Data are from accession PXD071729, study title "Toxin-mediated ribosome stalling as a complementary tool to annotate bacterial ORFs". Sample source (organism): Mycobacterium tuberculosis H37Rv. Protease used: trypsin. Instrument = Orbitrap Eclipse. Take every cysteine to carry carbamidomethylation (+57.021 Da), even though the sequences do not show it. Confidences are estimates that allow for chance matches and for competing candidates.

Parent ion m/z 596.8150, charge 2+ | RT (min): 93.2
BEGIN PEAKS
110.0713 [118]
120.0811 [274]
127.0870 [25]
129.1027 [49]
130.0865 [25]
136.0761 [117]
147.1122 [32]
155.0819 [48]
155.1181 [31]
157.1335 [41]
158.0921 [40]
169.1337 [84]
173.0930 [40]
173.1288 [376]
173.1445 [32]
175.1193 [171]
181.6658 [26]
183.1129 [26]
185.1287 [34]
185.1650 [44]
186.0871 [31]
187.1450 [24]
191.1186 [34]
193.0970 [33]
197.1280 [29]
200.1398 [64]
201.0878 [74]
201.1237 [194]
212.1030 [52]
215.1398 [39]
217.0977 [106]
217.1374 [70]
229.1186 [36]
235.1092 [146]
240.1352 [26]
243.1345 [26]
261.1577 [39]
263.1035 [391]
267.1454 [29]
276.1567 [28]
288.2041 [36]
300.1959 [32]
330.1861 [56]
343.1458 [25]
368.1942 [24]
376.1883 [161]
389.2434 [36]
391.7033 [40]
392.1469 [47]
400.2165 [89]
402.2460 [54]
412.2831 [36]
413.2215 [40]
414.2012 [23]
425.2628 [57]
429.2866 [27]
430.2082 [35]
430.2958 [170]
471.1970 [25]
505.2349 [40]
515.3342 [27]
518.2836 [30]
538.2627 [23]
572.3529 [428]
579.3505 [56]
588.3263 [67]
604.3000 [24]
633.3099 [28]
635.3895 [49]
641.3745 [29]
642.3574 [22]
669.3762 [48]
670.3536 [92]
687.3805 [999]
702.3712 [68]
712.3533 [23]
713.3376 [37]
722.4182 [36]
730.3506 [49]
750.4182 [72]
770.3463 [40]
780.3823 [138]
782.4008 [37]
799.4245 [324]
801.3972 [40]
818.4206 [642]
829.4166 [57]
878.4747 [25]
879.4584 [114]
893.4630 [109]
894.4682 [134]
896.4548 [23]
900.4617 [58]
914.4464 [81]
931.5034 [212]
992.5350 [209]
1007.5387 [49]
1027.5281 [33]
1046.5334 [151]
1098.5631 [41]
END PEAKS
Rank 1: AEIEDFVTLR
Confidence: highly likely, 90%
Formula: C53H85N13O18
Calculated mass: 1191.6136 Da
Error: +1.6 ppm
Cleavages seen: 6 of 9
From protein: DNA integrity scanning protein DisA (disA, P9WNW5)
Order taken from the database: A1-E2, F6-T8
Peak labels:
imm. F 120.0811
y1-NH3 158.0921
a2 173.0930
y1 175.1193
b2 201.0878
y2 288.2041
y5 635.3895
y6 750.4182
y7 879.4584
y8 992.5350
Probably co-isolated: YGPGMGQALDPNYHLR [z=3] - y3 425.2628, y4 588.3263, y5 702.3712, y6 799.4245, y7 914.4464, y8 1027.5281